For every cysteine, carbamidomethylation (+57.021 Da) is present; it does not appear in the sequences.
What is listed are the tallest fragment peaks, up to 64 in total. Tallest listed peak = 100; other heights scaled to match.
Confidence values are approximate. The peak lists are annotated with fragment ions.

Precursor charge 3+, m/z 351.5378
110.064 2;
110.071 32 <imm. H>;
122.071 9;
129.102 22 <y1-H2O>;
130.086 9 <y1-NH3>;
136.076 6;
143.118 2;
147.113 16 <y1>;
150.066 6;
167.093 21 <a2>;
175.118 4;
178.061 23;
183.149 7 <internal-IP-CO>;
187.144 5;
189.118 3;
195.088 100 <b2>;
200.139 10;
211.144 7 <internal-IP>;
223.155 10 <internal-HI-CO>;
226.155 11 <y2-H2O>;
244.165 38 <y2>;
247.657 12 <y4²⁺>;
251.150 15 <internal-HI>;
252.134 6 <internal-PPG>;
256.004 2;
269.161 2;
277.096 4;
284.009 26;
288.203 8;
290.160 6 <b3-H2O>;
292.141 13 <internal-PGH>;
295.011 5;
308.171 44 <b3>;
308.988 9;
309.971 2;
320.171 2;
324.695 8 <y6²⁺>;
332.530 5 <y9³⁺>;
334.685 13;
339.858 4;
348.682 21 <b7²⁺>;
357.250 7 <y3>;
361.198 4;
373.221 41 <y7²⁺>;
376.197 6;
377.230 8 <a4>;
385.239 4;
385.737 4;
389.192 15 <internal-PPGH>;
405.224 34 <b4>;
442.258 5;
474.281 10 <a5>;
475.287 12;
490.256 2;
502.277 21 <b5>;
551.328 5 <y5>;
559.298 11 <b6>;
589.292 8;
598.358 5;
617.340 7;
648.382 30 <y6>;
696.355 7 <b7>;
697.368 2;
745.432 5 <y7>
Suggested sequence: GHIPPGHIPK
Posterior probability: 0.99
Not ruled out: -
Mods: none | Chemical formula: C49H77N15O11 | Precursor error: -1.1 ppm | Backbone bonds with an ion: 9 of 9 | Protein: MARVEL domain-containing protein 2 (MARVELD2, Q8N4S9) | Protein's organism: Homo sapiens | Precursor neutral mass: 1051.592 Da

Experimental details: Sample origin: Homo sapiens. Frag. method: HCD.